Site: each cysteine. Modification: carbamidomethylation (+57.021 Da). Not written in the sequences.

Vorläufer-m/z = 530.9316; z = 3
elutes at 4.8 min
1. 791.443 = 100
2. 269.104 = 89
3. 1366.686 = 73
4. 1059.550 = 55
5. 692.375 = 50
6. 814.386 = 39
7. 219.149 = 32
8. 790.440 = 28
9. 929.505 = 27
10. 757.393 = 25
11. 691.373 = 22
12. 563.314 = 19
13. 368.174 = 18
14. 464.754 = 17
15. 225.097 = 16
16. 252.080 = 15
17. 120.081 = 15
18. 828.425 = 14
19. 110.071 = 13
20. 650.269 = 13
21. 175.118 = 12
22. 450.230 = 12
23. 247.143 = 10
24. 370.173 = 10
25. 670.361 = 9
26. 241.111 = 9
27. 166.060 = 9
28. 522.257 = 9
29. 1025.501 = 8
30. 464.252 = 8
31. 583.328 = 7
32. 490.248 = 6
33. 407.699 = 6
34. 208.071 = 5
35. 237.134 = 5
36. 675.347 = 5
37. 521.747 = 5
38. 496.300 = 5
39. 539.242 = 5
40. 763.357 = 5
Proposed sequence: SHPPACLASSSALHR
Probability correct: 0.99
Monoisotopic mass: 1589.7733 Da | Share of listed intensity explained: 24% | Cleavages seen: 8 of 14 | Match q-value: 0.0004 | Order not fixed by the main ion series: S1-H2, P3-C6, A12-H14
Annotation: 175.118 y1, 496.300 y4, 583.328 y5, 670.361 y6, 757.393 y7, 828.425 y8, 1366.686 y13, 225.097 b2, 650.269 b6, 763.357 b7, 539.242 b11-18^2, 110.071 immonium H

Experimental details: The peptides come from proteins digested with trypsin. Acquisition instrument: Orbitrap Fusion Lumos.